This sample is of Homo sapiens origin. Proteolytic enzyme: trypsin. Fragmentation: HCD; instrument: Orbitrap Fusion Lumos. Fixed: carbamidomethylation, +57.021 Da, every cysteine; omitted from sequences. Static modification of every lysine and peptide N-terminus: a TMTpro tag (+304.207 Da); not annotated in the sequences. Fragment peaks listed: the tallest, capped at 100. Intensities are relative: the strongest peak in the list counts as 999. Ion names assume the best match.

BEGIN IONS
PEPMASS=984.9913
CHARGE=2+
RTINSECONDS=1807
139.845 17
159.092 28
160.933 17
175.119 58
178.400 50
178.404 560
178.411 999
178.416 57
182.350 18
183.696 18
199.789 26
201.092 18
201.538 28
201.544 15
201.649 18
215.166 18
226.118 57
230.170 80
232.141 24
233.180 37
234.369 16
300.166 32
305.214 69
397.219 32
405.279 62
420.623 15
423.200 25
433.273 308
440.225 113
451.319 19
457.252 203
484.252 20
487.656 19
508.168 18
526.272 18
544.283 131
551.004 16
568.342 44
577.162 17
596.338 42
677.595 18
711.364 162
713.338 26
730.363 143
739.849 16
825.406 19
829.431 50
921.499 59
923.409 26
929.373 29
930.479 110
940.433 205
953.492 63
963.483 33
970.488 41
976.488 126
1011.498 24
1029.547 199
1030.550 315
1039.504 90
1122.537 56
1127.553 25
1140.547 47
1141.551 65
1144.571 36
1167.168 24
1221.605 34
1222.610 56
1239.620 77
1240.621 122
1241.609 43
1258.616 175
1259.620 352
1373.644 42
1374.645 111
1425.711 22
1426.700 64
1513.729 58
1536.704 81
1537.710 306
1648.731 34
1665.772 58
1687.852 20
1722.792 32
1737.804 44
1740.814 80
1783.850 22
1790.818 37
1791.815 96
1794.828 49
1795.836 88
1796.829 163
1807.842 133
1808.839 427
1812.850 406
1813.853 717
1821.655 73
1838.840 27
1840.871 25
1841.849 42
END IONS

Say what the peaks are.
175.119: y1, 232.141: y2, 457.252: y4, 544.283: y5, 730.363: y6, 829.431: y7, 930.479: y8, 1029.547: y9, 1144.571: y10, 1258.616: y11, 1373.644: y12, 1536.704: y13, 433.273: b1, 596.338: b2, 711.364: b3, 825.406: b4, 940.433: b5, 1039.504: b6, 1140.547: b7, 1239.620: b8, 440.225: y4-NH3, 526.272: y5-H2O, 713.338: y6-NH3, 1127.553: y10-NH3, 923.409: b5-NH3, 1122.537: b7-H2O, 1221.605: b8-H2O, 405.279: a1, 568.342: a2, 508.168: YDND internal, 159.092: immonium W, 305.214: whole tag, 1141.551: b7 iso1

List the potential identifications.
QYDNDVTVWSPQGR (99%)

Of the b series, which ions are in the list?
b1, b2, b3, b4, b5, b6, b7 and b8.

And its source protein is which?
Proteasome subunit alpha type-1 (PSMA1, P25786), residues 5 to 18.

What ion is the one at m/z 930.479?
The m/z 930.479 peak is y8, meaning the last 8 residues (TVWSPQGR), charge 1+.